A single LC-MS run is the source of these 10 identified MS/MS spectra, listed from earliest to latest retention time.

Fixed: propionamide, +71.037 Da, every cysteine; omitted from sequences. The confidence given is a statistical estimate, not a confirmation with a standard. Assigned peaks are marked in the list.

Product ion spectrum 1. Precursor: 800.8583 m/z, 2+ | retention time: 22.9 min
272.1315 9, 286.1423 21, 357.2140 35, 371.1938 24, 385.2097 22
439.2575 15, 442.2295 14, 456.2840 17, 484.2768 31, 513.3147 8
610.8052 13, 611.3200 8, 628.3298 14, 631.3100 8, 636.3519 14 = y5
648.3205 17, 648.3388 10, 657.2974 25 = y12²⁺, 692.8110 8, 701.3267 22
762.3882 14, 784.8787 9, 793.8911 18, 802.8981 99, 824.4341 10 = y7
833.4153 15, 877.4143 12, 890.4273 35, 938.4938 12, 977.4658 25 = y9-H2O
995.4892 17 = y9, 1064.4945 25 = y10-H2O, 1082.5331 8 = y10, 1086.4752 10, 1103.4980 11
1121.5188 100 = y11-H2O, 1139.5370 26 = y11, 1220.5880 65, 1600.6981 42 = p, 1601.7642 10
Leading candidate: AESCGSGNSTGYQIR - 90%
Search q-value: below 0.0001 | Measured neutral mass: 1599.702 Da

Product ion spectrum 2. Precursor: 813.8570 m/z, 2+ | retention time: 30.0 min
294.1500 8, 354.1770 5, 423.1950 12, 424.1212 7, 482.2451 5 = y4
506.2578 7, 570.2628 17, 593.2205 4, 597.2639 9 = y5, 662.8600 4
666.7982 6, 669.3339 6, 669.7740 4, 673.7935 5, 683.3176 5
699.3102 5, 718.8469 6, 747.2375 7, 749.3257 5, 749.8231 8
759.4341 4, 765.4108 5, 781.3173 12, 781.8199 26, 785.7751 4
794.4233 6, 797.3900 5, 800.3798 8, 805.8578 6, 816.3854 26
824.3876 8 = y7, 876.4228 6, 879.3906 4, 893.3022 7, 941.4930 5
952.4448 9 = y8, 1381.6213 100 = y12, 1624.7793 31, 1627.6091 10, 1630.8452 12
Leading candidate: CAPGTCQNLDGSYR - 90%
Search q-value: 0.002 | Measured neutral mass: 1625.699 Da

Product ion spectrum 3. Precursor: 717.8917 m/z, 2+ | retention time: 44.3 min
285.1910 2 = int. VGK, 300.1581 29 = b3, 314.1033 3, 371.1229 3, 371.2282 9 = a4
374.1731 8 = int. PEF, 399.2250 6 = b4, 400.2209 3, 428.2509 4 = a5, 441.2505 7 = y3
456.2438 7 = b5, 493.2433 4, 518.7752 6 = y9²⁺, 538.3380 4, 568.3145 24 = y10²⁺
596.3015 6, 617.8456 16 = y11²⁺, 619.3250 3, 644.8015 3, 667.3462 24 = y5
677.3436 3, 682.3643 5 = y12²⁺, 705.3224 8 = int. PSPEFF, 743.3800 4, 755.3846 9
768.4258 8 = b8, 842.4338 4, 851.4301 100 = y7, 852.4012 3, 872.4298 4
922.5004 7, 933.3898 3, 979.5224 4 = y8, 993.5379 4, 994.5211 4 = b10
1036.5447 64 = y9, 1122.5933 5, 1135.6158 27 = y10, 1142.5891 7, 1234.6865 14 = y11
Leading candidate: AEVVGKPSPEFFK - 99%
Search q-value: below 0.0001 | Measured neutral mass: 1433.769 Da

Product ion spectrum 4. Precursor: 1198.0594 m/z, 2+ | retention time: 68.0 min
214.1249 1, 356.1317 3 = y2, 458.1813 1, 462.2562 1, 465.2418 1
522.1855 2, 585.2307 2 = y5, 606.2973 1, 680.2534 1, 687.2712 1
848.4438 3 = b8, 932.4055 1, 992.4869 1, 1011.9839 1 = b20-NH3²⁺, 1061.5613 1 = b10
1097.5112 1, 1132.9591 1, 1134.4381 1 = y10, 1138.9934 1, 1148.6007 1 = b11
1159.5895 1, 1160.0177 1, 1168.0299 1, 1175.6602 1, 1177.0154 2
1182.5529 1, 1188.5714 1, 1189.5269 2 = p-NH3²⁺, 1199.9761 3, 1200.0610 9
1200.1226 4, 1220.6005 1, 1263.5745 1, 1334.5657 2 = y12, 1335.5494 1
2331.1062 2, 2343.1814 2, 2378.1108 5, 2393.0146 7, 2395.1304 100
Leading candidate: STGKPTLYNVSLVM[+15.9949]SDTAGTCY - 90%
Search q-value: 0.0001 | Measured neutral mass: 2394.104 Da

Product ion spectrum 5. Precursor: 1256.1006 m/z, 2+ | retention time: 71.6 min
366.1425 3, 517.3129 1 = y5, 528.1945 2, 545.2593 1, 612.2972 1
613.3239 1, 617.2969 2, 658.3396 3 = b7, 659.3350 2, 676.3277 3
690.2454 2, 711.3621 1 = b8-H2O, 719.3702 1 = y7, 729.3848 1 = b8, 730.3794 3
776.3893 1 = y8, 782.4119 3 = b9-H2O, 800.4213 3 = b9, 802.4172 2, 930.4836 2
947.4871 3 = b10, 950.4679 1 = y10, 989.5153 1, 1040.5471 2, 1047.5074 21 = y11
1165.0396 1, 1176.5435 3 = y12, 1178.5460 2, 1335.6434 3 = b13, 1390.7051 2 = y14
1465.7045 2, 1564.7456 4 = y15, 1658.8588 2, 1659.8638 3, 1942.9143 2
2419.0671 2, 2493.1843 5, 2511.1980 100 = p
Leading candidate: LASGETVAAFCLTEPSSGSDAASIR - 90%
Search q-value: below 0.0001 | Measured neutral mass: 2510.187 Da

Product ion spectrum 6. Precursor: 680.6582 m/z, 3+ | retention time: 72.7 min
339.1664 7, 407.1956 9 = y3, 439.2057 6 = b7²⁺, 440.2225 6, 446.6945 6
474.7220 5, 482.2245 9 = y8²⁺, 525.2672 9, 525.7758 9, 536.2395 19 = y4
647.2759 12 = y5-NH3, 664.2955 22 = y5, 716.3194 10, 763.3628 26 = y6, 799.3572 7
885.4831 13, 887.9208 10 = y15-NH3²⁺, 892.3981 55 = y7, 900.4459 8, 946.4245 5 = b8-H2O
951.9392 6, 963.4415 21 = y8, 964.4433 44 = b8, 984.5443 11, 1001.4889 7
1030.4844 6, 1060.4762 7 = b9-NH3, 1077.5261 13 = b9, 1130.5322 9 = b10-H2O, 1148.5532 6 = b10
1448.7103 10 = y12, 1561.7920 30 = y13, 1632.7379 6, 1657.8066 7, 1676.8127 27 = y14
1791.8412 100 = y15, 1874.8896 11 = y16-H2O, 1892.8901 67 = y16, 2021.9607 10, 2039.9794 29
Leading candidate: FTDDLRESIAEVQEMEK - 99%
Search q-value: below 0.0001 | Measured neutral mass: 2038.953 Da

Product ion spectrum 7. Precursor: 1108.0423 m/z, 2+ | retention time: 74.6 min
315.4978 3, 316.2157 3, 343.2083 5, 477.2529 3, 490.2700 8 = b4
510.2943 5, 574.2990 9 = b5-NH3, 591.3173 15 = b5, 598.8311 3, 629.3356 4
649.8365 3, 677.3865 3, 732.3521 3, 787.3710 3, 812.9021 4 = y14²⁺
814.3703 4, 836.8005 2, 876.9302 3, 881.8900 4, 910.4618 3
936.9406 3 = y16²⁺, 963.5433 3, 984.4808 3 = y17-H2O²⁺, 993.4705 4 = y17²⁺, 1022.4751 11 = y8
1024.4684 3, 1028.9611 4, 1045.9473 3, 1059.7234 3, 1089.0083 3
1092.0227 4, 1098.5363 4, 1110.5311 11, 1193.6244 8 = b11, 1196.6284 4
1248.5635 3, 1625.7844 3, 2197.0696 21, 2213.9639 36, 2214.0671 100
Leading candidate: QTLFTPSYGVVPCCTSLEK - 90%
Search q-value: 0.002 | Measured neutral mass: 2214.070 Da

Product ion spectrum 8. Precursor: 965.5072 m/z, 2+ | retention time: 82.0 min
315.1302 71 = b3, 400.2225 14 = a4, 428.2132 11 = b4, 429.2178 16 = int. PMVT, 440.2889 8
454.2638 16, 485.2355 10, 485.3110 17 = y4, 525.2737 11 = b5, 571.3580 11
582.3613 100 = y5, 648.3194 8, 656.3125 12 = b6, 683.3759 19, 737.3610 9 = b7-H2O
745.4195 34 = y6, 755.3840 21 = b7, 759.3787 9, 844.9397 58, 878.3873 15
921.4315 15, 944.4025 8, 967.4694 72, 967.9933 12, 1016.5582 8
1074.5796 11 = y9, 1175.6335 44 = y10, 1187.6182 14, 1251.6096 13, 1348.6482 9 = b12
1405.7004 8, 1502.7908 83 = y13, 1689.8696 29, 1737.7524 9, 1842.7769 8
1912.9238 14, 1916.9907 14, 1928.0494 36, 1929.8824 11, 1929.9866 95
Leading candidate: AQDLPMVTSELYPPQLK - 99%
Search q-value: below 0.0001 | Measured neutral mass: 1929.000 Da

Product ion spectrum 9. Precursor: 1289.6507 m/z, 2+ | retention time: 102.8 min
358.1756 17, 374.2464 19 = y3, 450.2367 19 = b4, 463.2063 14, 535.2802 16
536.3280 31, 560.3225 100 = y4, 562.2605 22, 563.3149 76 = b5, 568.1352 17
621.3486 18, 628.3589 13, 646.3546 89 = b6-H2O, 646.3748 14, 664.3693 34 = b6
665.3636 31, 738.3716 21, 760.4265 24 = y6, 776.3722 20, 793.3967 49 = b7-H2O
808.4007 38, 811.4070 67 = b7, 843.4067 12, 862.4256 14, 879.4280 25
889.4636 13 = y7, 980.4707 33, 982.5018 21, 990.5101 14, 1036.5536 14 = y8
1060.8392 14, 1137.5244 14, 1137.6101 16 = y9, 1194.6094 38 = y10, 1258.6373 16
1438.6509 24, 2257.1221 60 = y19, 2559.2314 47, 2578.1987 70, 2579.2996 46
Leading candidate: [-17.0265]-QPIQITM[+15.9949]PFTDIGTFETVWQVK - 99%
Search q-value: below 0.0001 | Measured neutral mass: 2577.287 Da

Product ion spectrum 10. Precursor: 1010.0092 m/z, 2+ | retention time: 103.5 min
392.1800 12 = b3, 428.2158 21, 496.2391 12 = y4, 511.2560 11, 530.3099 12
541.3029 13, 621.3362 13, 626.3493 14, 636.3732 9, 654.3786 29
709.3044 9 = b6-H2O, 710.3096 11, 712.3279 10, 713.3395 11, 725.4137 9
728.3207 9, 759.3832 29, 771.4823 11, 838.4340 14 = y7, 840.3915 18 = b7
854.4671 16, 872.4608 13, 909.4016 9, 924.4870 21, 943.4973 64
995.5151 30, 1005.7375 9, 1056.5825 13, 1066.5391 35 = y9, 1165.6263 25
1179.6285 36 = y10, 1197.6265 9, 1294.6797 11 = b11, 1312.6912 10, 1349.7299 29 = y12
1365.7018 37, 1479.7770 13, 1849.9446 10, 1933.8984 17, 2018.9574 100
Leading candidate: EVYFMGLIDILTQYDAK - 90%
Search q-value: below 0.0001 | Measured neutral mass: 2018.004 Da

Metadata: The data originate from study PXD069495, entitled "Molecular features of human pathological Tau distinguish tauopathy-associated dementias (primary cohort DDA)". The specimen is from Homo sapiens. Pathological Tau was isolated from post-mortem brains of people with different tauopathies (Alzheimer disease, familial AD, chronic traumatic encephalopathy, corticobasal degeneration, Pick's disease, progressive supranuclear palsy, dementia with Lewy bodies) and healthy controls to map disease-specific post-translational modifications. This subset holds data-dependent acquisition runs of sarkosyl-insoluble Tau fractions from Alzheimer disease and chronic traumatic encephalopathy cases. The proteins underwent trypsin digestion. The data come from timsTOF Pro.